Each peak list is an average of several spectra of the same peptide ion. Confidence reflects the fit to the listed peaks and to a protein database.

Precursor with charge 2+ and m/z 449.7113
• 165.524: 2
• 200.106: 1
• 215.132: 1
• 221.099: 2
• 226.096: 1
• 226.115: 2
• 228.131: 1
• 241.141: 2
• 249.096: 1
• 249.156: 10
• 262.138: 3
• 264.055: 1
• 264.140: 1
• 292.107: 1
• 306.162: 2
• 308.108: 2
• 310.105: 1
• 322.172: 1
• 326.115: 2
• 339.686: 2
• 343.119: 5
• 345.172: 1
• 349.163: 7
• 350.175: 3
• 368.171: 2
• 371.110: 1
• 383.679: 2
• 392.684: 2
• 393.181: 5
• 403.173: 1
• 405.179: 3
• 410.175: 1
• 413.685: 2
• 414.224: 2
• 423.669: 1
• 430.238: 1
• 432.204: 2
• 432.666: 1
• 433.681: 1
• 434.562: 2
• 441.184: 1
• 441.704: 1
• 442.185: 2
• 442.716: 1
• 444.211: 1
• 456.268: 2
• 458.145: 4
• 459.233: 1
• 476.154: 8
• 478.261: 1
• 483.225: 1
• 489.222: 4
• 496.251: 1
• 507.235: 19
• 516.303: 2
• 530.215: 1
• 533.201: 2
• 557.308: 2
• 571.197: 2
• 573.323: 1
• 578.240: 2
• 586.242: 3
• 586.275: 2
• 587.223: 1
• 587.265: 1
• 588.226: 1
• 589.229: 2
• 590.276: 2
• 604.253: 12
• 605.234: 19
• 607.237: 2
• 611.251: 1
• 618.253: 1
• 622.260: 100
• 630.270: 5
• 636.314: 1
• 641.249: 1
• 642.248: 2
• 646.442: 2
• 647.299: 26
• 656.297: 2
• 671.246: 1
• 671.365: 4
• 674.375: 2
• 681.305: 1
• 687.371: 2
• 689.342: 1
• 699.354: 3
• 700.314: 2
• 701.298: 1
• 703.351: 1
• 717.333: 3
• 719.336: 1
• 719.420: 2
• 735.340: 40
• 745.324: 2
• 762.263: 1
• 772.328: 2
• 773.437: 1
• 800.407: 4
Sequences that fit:
1) YLN(deam)GTSDK | 99%
Molecular formula: C38H59N9O16 | Theoretical neutral mass: 897.4080 Da | Explained intensity: 54% | Bond coverage: 5 of 7
What each peak is: 249.16: a2, 262.14: y2, 349.16: y3, 368.17: y7^2, 432.20: y4-18, 441.18: p-17^2, 489.22: y5-18, 507.24: y5, 604.25: y6-18, 605.23: y6-17, 622.26: y6, 717.33: y7-18, 735.34: y7

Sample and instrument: Sample species: Zea mays. Fragmentation: CID.